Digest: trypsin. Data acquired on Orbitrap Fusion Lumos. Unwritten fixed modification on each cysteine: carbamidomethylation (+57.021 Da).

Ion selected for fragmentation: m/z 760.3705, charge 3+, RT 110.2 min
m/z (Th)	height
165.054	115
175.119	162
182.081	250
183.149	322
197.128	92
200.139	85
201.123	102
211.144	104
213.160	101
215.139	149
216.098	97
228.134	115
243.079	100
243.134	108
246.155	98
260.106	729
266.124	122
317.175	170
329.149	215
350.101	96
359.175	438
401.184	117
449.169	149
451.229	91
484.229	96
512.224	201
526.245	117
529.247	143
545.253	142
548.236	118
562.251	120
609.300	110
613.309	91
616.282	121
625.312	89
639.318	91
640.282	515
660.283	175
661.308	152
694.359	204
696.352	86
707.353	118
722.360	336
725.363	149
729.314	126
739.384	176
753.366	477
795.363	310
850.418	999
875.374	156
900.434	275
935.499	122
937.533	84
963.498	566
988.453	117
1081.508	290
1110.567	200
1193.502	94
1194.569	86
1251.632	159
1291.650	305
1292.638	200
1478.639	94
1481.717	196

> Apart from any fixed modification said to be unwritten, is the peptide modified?
No.

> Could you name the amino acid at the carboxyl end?
Tyrosine, symbol Y.

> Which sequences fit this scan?
#1 MQVWDSQLPIGGPYHQIFY (almost certain, 99%)

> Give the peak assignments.
182.081 -> y1+; 228.134 -> internal IGG; 243.079 -> b2-NH3+; 260.106 -> b2+; 329.149 -> y2+; 359.175 -> b3+; 401.184 -> internal VWD; 545.253 -> b4+; 660.283 -> b5+; 694.359 -> y12-NH3++; 707.353 -> y5+; 875.374 -> b7+; 988.453 -> b8+; 1081.508 -> y9+; 1291.650 -> y11+

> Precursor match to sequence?
m/z calculated: 760.3700. Resulting error: +0.7 ppm.

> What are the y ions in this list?
y1, y2, y5, y9 and y11.

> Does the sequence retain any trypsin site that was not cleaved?
No site was missed.

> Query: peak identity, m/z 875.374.
The ion b7+ gives the peak at m/z 875.374; it corresponds to the first 7 residues (MQVWDSQ), charge 1+.